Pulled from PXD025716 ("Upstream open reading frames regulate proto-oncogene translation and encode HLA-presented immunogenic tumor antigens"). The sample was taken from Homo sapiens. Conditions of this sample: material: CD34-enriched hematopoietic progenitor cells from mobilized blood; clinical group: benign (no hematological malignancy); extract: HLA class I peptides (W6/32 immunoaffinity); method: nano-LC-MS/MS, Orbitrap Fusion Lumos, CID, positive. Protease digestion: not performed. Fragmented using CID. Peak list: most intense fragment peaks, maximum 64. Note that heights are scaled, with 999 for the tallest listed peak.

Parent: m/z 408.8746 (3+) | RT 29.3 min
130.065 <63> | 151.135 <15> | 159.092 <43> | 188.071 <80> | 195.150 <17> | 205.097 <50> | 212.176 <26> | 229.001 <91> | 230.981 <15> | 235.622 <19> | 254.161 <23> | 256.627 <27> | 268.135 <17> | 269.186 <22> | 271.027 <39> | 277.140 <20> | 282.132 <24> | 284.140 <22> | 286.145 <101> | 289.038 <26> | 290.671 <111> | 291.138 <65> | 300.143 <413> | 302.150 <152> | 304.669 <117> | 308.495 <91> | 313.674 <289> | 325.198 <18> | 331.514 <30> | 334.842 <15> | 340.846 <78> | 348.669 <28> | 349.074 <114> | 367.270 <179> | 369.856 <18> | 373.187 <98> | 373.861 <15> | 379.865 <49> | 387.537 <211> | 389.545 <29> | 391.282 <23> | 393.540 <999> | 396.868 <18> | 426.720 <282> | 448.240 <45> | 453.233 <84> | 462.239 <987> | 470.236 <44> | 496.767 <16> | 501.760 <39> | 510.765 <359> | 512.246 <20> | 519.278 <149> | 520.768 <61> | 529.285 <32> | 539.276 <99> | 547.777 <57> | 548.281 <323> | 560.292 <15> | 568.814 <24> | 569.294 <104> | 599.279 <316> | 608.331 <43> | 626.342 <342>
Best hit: SPREEPRAPW [0.99]
Formula: C54H81N17O16
Calculated monoisotopic mass: 1223.6047 Da
Error: -2.2 ppm
Intensity explained: 54%
Residues the ladder does not order: R3-E4
Fragment annotation: 159.09 immonium W, 205.10 y1, 235.62 b4^2+, 254.16 int PR, 284.14 y2-H2O, 291.14 b5-H2O^2+, 300.14 b5^2+, 302.15 y2, 313.67 y5^2+, 325.20 int PRA, 348.67 b6^2+, 373.19 y3, 379.87 y9^3+, 426.72 b7^2+, 453.23 b8-H2O^2+, 462.24 b8^2+, 470.24 b4, 501.76 b9-H2O^2+, 510.77 b9^2+, 512.25 int PREE, 520.77 y8^2+, 529.29 y4, 560.29 y9-H2O^2+, 569.29 y9^2+, 599.28 b5, 626.34 y5